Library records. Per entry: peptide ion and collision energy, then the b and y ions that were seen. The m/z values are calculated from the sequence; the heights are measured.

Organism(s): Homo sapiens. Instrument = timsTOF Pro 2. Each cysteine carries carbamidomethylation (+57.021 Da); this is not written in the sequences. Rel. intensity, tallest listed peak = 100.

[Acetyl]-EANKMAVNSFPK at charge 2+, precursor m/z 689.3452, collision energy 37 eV
391.234 68 y3
478.266 100 y4
592.309 52 y5
786.381 42 b7
900.424 66 b8
987.456 99 b9
1231.578 58 b11

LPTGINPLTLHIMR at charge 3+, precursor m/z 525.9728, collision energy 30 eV
306.159 39 y2
312.192 55 b3
369.213 56 b4
385.721 100 y6^2
419.243 48 y3
482.297 14 b5
490.789 59 y8^2
547.811 90 y9^2
556.302 87 y4
579.338 53 b11^2
596.340 61 b6
604.353 32 y10^2
632.863 49 y11^2
669.386 73 y5
683.387 11 y12^2
693.393 28 b7
731.914 61 y13^2
770.434 97 y6
806.477 33 b8
883.518 74 y7
907.525 29 b9
980.571 100 y8
1020.609 36 b10
1094.614 34 y9

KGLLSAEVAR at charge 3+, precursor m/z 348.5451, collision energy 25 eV
246.156 100 y2
299.208 45 b3
345.224 97 y3
412.292 45 b4
435.258 66 b9^2
474.267 30 y4
499.324 79 b5
545.304 64 y5
570.361 12 b6
632.336 60 y6
699.404 64 b7

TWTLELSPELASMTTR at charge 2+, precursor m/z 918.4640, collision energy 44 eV
288.134 48 b2
377.214 80 y3
389.182 74 b3
502.266 68 b4
508.255 79 y4
595.287 42 y5
631.309 51 b5
666.324 59 y6
744.393 44 b6
779.408 38 y7
831.425 38 b7
1005.503 76 y9
1092.535 100 y10
1205.620 85 y11
1334.662 8 y12
1447.746 48 y13
1548.794 44 y14

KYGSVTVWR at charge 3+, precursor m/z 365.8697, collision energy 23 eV
292.166 35 b2
361.198 73 y2
436.219 15 b4
460.267 100 y3
535.287 23 b5
561.314 78 y4
636.335 23 b6
660.383 28 y5
804.436 28 y7

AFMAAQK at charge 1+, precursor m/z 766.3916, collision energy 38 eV
219.113 97 b2
350.153 21 b3
417.246 96 y4
492.228 87 b5
548.286 100 y5
620.286 76 b6

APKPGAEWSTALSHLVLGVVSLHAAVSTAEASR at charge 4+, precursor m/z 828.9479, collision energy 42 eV
262.151 64 y2
297.192 69 b3
394.245 5 b4
451.266 33 b5
533.268 38 y5
548.775 90 b11^2
550.278 100 y11^2
606.820 42 y12^2
634.315 51 y6
650.336 50 y13^2
651.346 34 b7
717.362 43 b14^2
721.348 42 y7
773.904 53 b15^2
820.416 35 y8
823.438 39 b16^2
834.457 65 y17^2
883.992 39 y18^2
891.453 51 y9
908.491 57 b18^2
958.025 40 b19^2
962.490 36 y10
1007.560 44 b20^2
1009.063 71 y20^2
1025.505 24 b10
1052.579 48 y21^2
1096.542 48 b11
1099.549 49 y11
1109.121 33 y22^2
1144.640 34 y23^2
1195.164 43 y24^2
1212.633 36 y12
1296.658 56 b13
1299.665 18 y13
1667.907 5 y17

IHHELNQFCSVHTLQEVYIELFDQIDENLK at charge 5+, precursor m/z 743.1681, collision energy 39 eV
374.240 43 y3
388.209 31 b3
436.722 37 b7^2
503.282 61 y4
510.257 21 b8^2
517.252 31 b4
561.277 43 y9^2
590.272 53 b9^2
618.309 40 y5
630.336 25 b5
731.393 51 y6
744.379 34 b6
802.375 30 b13^2
858.917 38 b14^2
859.452 33 y7
872.437 39 b7
922.947 43 b15^2
974.479 100 y8
987.468 73 b16^2
1019.506 24 b8
1037.002 72 b17^2
1118.534 34 b18^2
1121.547 8 y9
1234.631 31 y10
1239.597 23 b20^2
1266.568 19 b10
1363.674 13 y11